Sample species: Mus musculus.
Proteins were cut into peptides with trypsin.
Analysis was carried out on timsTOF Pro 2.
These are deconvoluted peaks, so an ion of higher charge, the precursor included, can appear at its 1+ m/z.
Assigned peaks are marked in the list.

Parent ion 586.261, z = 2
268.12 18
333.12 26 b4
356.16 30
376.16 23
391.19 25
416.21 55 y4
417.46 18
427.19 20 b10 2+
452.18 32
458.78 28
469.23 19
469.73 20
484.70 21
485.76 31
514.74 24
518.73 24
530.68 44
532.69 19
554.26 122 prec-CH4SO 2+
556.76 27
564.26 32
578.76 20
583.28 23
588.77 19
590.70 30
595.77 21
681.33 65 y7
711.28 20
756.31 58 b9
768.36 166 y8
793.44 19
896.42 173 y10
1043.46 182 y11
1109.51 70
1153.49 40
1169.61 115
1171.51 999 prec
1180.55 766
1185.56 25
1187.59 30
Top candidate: GAM[Oxidation]GASGAHPGDK (99%)
Bond coverage: 7 of 12 | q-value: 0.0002 | Species: Mus musculus | Residues whose order the peaks leave open: G1-A2, G7-H9, G11-K13